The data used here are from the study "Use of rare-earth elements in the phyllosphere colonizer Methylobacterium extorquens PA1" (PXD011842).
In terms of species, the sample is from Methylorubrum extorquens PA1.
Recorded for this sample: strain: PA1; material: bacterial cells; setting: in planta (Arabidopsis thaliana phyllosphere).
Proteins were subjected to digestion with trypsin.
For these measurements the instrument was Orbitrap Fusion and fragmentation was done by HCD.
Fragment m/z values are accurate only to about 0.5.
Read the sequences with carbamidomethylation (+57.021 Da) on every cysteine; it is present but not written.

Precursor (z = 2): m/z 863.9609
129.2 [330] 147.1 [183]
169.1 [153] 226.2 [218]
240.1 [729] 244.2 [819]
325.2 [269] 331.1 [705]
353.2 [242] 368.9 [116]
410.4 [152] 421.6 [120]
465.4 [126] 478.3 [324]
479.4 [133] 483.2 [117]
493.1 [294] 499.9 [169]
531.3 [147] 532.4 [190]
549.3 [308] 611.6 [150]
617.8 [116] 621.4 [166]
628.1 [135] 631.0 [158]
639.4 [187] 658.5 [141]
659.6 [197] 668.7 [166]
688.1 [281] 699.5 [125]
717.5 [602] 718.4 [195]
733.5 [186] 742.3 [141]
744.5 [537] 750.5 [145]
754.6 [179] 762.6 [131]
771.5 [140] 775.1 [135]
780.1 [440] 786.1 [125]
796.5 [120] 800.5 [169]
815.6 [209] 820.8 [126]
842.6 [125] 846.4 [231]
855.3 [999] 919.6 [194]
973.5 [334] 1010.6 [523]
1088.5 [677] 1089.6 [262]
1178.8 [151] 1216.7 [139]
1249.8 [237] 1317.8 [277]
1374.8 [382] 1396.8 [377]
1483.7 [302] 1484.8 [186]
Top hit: PAALGTKDQQPAAFSPK - 99%
Theoretical neutral mass: 1725.9050 Da
Precursor mass error: +1.3 ppm
Bonds covered: 14 of 16
Order not shown by the fragments: P11-A12
Ion assignments: y1-18 (129.2), y1 (147.1), b2 (169.1), y2-18 (226.2), b3 (240.1), y2 (244.2), a4 (325.2), y3 (331.1), b4 (353.2), b5 (410.4), y4 (478.3), y4 13C (479.4), a6 (483.2), b6-18 (493.1), y5-18 (531.3), y5-17 (532.4), y5 (549.3), a7 (611.6), b7-18 (621.4), b7 (639.4), y12^2 (659.6), y13^2 (688.1), y7 (717.5), y7 13C (718.4), y14^2 (744.5), b8 (754.6), y15^2 (780.1), y16^2 (815.6), precursor-18^2 (855.3), y9 (973.5), b10 (1010.6), y10 (1088.5), b12 (1178.8), y11 (1216.7), b13 (1249.8), y12 (1317.8), y13 (1374.8), b14 (1396.8), b15 (1483.7), b15 13C (1484.8)